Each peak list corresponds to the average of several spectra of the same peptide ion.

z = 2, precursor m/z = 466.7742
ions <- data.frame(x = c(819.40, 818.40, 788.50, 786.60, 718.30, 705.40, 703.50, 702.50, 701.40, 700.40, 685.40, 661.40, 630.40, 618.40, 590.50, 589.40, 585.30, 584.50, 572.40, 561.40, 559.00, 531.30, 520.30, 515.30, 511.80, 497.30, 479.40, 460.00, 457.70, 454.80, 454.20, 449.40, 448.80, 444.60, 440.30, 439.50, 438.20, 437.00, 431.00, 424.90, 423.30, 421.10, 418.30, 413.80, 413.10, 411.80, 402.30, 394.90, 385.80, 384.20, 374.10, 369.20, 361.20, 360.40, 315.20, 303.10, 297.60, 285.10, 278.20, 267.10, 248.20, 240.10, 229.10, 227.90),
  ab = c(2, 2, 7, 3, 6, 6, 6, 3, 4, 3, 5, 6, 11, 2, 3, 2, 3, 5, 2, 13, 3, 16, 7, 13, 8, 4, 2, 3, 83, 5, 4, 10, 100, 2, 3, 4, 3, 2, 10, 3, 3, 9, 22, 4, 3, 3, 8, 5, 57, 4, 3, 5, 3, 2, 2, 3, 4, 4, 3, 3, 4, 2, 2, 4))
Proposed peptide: GSSAVLGLTK (prob. 99%)
PTMs: none | Intensity explained: 46% | Cleavages seen: 7 of 9 | Protein match: Multistep phosphorelay regulator 1 (mpr1, O94321) | Protein positions: 225-234 | Protein's organism: Schizosaccharomyces pombe | Residues whose order the peaks leave open: G1-S2, T9-K10
Identified fragments: 248.20 = y_2 | 285.10 = b_4-H2O | 303.10 = b_4 | 361.20 = y_3 | 384.20 = b_5-H2O | 385.80 = y_8-H2O²⁺ | 402.30 = b_5 | 418.30 = y_4 | 457.70 = precursor-H2O²⁺ | 497.30 = b_6-H2O | 515.30 = b_6 | 531.30 = y_5 | 572.40 = b_7 | 630.40 = y_6 | 685.40 = b_8 | 701.40 = y_7 | 788.50 = y_8

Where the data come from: The biological material was derived from Schizosaccharomyces pombe. How were the ions fragmented? By CID. Low-resolution MS/MS; allow 0.5 m/z on fragment masses.